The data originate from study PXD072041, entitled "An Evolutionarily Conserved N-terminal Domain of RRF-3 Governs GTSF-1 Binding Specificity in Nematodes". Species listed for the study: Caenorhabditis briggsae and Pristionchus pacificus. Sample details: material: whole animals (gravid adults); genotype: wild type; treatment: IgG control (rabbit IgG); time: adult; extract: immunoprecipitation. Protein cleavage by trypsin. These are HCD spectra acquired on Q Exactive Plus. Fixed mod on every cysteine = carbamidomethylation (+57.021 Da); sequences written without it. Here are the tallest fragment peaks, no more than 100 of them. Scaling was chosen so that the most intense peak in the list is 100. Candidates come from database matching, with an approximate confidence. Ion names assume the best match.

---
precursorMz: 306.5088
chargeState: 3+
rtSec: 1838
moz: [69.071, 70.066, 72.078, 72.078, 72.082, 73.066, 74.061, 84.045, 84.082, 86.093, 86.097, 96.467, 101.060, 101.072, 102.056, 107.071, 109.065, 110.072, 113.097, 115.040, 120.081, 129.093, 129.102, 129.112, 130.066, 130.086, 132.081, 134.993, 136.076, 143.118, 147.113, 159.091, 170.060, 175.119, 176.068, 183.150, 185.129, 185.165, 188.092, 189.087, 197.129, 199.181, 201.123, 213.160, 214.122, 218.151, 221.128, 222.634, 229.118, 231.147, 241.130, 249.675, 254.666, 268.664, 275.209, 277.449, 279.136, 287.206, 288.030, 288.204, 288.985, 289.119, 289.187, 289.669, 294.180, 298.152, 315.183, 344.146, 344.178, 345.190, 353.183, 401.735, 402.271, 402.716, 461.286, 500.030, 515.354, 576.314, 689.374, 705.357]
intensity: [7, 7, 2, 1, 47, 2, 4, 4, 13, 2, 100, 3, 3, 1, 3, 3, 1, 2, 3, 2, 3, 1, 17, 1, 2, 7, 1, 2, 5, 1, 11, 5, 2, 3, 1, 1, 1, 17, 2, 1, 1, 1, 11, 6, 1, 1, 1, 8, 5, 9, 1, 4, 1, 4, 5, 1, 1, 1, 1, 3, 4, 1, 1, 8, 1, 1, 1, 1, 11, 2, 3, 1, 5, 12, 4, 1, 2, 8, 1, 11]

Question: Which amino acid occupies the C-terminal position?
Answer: Lysine, i.e. K.

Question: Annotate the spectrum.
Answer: y1 147.11, y1 2+ 74.06, y2 275.21, y3 461.29, y3 2+ 231.15, y4 576.31, y5 705.36, y5 2+ 353.18, y6 2+ 402.72, b2 213.16, y1-H2O 129.10, y1-NH3 130.09, y3-NH3 2+ 222.63, y5-H2O 2+ 344.18, a2 185.17, internal VE-CO 201.12, internal VE 229.12, internal WK 315.18, internal VED 344.15, immonium V 72.08, immonium E-H2O 84.05, immonium K-NH3 84.08, immonium L/I 86.10, immonium E 102.06, immonium W 159.09

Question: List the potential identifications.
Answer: IVEDWKK
P(correct): 95%

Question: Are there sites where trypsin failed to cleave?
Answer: 1 skipped, after K6.

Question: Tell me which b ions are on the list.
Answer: b2.